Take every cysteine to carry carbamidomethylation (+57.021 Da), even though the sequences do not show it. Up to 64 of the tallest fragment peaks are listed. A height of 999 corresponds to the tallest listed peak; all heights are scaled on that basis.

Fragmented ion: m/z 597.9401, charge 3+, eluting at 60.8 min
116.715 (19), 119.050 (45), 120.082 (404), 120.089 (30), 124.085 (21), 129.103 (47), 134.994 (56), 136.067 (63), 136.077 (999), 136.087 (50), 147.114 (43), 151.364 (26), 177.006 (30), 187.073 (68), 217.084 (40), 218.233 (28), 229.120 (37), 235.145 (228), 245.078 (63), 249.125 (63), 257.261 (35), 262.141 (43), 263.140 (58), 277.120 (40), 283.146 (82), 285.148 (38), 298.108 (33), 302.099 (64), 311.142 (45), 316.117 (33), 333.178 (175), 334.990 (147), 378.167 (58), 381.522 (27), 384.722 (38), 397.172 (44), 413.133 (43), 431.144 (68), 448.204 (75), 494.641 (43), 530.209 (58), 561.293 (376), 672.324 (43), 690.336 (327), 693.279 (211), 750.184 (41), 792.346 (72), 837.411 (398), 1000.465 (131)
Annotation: 120.08 F immonium, 129.10 y1-H2O, 136.08 Y immonium, 147.11 y1, 187.07 internal EG, 217.08 internal DE-CO, 229.12 internal EV, 235.15 a2, 245.08 internal DE, 249.13 internal FE-CO, 262.14 y2, 263.14 b2, 277.12 internal FE, 283.15 internal YF-CO, 302.10 internal DEG, 311.14 internal YF, 316.12 internal EGE, 333.18 y3, 378.17 b3, 431.14 internal DEGE, 448.20 y4, 561.29 y5, 672.32 y6-H2O, 690.34 y6, 693.28 b6, 792.35 b7, 837.41 y7, 1000.47 y8
Peptide call: YVDEGEVYFELDADK
Estimated probability: 0.99
Alternatives: none close
PTMs: none
Precursor mass error: +5.5 ppm
Bond coverage: 11 of 14
Order taken from the database: Y1-V2, E4-E6

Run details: Biological source: Homo sapiens. Cleavage enzyme: trypsin. How were the ions fragmented? By HCD.